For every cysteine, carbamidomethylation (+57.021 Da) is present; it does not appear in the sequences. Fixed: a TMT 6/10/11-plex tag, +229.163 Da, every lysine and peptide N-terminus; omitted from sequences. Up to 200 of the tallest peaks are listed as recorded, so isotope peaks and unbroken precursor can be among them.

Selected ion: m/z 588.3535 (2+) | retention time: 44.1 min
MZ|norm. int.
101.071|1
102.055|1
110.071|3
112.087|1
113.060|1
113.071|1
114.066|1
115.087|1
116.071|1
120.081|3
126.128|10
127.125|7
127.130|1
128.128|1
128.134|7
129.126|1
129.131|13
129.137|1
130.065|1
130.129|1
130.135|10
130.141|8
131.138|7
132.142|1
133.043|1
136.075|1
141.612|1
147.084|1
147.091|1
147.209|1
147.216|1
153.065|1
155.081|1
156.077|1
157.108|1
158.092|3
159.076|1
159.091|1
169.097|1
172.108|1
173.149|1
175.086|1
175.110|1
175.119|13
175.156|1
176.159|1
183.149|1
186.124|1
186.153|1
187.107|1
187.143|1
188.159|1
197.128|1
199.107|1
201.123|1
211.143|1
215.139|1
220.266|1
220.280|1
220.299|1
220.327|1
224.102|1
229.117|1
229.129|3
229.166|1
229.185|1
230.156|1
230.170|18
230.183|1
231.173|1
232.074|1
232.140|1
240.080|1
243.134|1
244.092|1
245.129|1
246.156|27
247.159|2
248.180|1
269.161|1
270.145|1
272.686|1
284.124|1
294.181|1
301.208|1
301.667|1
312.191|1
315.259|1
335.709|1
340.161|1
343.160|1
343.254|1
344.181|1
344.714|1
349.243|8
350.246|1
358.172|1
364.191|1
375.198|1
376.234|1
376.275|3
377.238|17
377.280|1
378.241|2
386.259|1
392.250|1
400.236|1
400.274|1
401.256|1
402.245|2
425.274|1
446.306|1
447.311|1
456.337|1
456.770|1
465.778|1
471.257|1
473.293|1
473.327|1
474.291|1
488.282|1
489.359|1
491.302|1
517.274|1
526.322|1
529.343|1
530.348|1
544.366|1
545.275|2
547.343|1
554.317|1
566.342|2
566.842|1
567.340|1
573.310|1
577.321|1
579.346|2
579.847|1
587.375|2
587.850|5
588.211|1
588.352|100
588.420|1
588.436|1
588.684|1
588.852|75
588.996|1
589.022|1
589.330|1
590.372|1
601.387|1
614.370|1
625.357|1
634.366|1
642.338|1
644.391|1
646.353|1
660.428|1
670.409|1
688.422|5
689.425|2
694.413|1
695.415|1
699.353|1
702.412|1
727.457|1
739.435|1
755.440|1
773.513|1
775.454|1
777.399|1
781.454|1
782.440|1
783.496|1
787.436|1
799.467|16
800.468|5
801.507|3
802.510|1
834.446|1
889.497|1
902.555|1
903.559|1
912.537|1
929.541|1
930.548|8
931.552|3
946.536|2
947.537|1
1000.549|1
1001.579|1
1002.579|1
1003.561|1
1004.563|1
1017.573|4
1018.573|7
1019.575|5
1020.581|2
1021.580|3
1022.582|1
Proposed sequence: FPLTLEAR - 0.99
Formula: C52[13C]4H91N12[15N]O14; Error: +1.0 ppm; Share of listed intensity explained: 64%; Bonds covered: 6 of 7; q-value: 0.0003; Residues the ladder does not order: L3-T4
Peak assignments: y1 = 175.119 | y2 = 246.156 | y3 = 375.198 | y4 = 488.282 | y6 = 702.412 | y7 = 799.467 | y7(2+) = 400.236 | b1 = 377.238 | b2 = 474.291 | b4 = 688.422 | b5 = 801.507 | b6 = 930.548 | b7 = 1001.579 | y1-H2O = 157.108 | y1-NH3 = 158.092 | y2-NH3 = 229.129 | y3-NH3 = 358.172 | y4-NH3 = 471.257 | y7-H2O = 781.454 | y7-NH3 = 782.440 | b4-H2O = 670.409 | b5-H2O = 783.496 | b6-H2O = 912.537 | a1 = 349.243 | a4 = 660.428 | a5 = 773.513 | a6 = 902.555 | precursor-H2O(2+) = 579.346 | precursor(2+) = 588.352 | internal PL-CO = 183.149 | internal LT-CO = 187.143 | internal LT-H2O = 197.128 | internal PL = 211.143 | internal LT = 215.139 | internal LE = 243.134 | internal PLT-H2O = 294.181 | internal PLT = 312.191 | internal TLE = 344.181 | internal PLTL = 425.274 | internal PLTLE = 554.317 | internal PLTLEA = 625.357 | imm E = 102.055 | imm R-NH3 = 112.087 | imm F = 120.081 | tag ion = 230.170 | tag reporter = 126.128 | tag reporter = 127.125 | tag reporter = 127.130 | tag reporter = 128.128 | tag reporter = 128.134 | tag reporter = 129.126 | tag reporter = 129.131 | tag reporter = 129.137 | tag reporter = 130.129 | tag reporter = 130.135 | tag reporter = 130.141 | tag reporter = 131.138 | tag reporter M+1 = 132.142 | tag ion M+1 = 231.173 | y2 M+1 = 247.159 | a1 M+1 = 350.246 | b1 M+1 = 378.241 | precursor-H2O(2+) M+1 = 579.847 | b4 M+1 = 689.425 | y7 M+1 = 800.468 | b5 M+1 = 802.510 | a6 M+1 = 903.559 | b6 M+1 = 931.552
Probably mixed in: AIEALFQR, charge 2, m/z 588.85; its peaks: b4 = 614.370 | y5 = 634.366 | b5 = 727.457 | b7 = 1002.579

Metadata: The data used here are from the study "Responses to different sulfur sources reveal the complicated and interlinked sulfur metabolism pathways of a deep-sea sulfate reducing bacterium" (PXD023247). The sample was obtained from Oceanidesulfovibrio marinus. The sample: run type: fraction series; strain: CS1; material: cells. The digestion used trypsin. Measured on Q Exactive Plus (HCD).